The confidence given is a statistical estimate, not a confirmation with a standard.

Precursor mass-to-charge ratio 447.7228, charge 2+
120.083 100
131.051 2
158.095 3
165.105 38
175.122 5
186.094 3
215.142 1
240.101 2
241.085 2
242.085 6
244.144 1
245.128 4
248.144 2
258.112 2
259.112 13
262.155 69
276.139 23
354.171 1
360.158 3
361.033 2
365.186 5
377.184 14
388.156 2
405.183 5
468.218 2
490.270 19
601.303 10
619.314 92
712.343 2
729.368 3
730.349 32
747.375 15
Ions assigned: 175.122 (y1); 262.155 (y2); 377.184 (y3); 490.270 (y4); 619.314 (y5); 747.375 (y6); 276.139 (b2); 405.183 (b3); 158.095 (y1-NH3); 244.144 (y2-H2O); 245.128 (y2-NH3); 360.158 (y3-NH3); 601.303 (y5-H2O); 729.368 (y6-H2O); 730.349 (y6-NH3); 365.186 (y6-H2O++); 259.112 (b2-NH3); 388.156 (b3-NH3); 248.144 (a2); 240.101 (internal-QE-H2O); 258.112 (internal-QE); 120.083 (imm(F))
Proposed peptide: FQELDSR [0.99]
Modified residues: none
Intensity explained: 88%
Protein match: G-protein coupled receptor 84 (GPR84, Q9NQS5)
Organism: Homo sapiens
Neutral mass: 893.431 Da
Stretches of unproven order: none

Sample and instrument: The sample derives from Homo sapiens. The digest was prepared with trypsin. Fragmentation mode: HCD.